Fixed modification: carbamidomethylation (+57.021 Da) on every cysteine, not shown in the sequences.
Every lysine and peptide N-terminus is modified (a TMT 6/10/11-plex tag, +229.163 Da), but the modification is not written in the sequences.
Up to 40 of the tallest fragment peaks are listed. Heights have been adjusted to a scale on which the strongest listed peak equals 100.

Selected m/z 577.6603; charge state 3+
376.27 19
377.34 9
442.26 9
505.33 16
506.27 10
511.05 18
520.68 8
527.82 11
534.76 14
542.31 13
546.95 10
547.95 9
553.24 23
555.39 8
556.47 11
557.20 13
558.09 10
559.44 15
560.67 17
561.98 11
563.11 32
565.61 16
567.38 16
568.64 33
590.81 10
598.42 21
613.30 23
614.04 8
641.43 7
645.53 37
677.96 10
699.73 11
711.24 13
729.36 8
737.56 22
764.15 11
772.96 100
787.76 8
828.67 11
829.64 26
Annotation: {"442.26": "y_5", "598.42": "y_6 +R", "711.24": "y_7 +I", "542.31": "b_3 +VNV", "511.05": "b_7^2", "567.38": "b_8^2 +I", "645.53": "b_9^2 +R", "729.36": "b_11^2 +PA", "772.96": "b_12^2 +S"}
Candidates:
* VNVTVDYIRPASPA	moderate
Observed mass: 1729.959 Da

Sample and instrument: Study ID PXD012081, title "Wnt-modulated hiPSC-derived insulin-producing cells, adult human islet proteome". The biological source of the sample is Homo sapiens. Recorded for this sample: run type: fraction series; material: hiPSC-derived pancreatic endocrine cells and adult pancreatic islets (mixed in TMT pool); extract: basic pH reversed-phase peptide fraction. Enzymatic digestion was performed using trypsin. Spectra were acquired by CID fragmentation; the instrument was Orbitrap Fusion. Expect fragment mass errors of up to 0.5 m/z.